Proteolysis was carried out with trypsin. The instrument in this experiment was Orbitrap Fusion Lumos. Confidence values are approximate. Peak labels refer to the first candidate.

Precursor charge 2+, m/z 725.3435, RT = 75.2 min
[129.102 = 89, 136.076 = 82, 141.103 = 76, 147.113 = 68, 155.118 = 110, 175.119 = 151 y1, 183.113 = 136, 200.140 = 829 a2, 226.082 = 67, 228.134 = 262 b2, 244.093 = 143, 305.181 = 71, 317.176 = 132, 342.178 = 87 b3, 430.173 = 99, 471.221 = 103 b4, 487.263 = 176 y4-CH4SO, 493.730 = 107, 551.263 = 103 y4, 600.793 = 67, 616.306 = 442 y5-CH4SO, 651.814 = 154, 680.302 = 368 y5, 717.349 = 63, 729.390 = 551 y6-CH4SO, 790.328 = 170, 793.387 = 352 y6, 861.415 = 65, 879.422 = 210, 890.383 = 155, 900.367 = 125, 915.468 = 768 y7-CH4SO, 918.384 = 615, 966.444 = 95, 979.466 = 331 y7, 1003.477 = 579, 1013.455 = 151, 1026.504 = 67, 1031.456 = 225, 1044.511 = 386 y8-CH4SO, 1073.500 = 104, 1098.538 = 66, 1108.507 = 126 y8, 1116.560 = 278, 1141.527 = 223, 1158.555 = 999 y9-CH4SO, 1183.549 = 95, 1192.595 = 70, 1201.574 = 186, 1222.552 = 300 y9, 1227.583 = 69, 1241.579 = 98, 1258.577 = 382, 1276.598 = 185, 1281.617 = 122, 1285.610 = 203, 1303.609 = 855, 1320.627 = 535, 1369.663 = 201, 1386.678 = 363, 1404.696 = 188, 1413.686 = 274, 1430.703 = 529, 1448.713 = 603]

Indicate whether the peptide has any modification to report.
Yes, the following: deamidation on Q7 and oxidation on M8.

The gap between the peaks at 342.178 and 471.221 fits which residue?
The step is 129.043; glutamate (E) has residue mass 129.043 and matches it.

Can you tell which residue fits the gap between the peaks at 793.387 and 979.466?
Spacing 186.079 -> tryptophan (W), residue mass 186.079.

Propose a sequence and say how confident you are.
NINEWIQ(deam)M(ox)QTR
How sure: good
Other candidates: NINEWIQM(ox)Q(deam)TR, speculative

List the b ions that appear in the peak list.
b2, b3 and b4.